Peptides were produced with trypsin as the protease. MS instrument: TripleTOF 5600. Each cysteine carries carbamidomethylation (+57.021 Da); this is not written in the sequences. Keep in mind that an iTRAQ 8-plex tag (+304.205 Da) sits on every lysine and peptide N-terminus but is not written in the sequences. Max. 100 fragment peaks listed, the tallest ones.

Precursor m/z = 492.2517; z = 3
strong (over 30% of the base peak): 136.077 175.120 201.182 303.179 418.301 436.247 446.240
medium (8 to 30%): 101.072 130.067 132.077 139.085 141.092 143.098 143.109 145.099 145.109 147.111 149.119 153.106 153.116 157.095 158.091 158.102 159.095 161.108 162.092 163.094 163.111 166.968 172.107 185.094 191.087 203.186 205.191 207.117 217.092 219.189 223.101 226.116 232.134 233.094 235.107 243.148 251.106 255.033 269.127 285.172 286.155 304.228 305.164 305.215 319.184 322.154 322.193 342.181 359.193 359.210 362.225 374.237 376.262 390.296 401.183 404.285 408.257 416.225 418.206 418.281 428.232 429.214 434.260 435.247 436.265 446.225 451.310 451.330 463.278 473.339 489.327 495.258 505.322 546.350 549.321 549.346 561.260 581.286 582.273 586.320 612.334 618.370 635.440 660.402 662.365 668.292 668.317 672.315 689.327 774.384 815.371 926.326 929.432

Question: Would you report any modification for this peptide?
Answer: Nope.

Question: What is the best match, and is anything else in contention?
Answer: LQNFSYDQR
ID confidence: good

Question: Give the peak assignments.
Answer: 303.179: y2, 175.120: y1, 136.077: Y immonium, 418.301: b1, 305.215: whole tag, 286.155: y2-NH3, 546.350: b2, 390.296: a1, 660.402: b3, 668.292: y5, 418.206: y3, 158.091: y1-NH3, 101.072: Q immonium, 401.183: y3-NH3, 815.371: y6

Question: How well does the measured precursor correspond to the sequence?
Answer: -12.6 ppm, based on a calculated m/z of 492.2579.

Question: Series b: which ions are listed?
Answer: b1, b2 and b3.

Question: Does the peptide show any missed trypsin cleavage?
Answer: No.